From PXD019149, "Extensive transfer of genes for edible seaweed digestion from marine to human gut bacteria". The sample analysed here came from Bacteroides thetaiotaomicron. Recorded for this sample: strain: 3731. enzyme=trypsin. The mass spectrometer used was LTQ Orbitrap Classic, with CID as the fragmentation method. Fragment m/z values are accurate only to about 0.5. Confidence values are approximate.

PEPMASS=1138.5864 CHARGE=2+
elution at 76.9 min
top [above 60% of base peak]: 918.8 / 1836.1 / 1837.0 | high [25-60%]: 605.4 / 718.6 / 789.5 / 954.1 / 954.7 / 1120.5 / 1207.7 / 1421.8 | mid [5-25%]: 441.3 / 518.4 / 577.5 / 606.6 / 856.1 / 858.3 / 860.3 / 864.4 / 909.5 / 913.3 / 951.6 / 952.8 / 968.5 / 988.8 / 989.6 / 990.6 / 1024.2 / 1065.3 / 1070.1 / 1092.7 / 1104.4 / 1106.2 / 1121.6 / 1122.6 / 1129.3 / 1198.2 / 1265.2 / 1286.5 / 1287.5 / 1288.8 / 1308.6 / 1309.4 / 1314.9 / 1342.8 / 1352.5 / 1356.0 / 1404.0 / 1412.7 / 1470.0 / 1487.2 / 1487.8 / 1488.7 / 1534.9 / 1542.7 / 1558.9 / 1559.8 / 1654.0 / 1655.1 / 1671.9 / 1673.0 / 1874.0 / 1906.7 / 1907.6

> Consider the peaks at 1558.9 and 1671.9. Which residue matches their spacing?
They sit 113.0 apart, and that matches leucine or isoleucine (L/I) (residue mass 113.1).

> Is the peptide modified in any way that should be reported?
No modifications to list.

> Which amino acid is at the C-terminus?
That is arginine (R).

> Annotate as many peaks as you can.
y4 (518.4), y5 +S (605.4), y6 +L (718.6), y7 +A (789.5), y10 +MTA (1092.7), y11 +D (1207.7), y12 +T (1308.6), y13 +L (1421.8), y14 +I (1534.9), y17 +PGF (1836.1), y17(2+) (918.8), y18(2+) +A (954.1), b5 (441.3), b15 (1487.8), b16 +A (1558.9), b17 +L (1671.9), b19 +SD (1874.0), y17-18(2+) (909.5), b7-18 (577.5), b10-17 (951.6), b15-18 (1470.0), b17-18 (1654.0), b16 isotope (1559.8), b17 isotope (1673.0), y17 isotope (1837.0)

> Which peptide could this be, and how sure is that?
ANAIAPGFILTDMTAALSDEVR, probability 99%

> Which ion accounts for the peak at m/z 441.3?
The peak at m/z 441.3 is the ion b5, which here means the first 5 residues (ANAIA), charge 1+.

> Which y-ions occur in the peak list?
y4, y5, y6, y7, y10, y11, y12, y13, y14, y17 and y18.

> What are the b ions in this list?
b5, b15, b16, b17 and b19.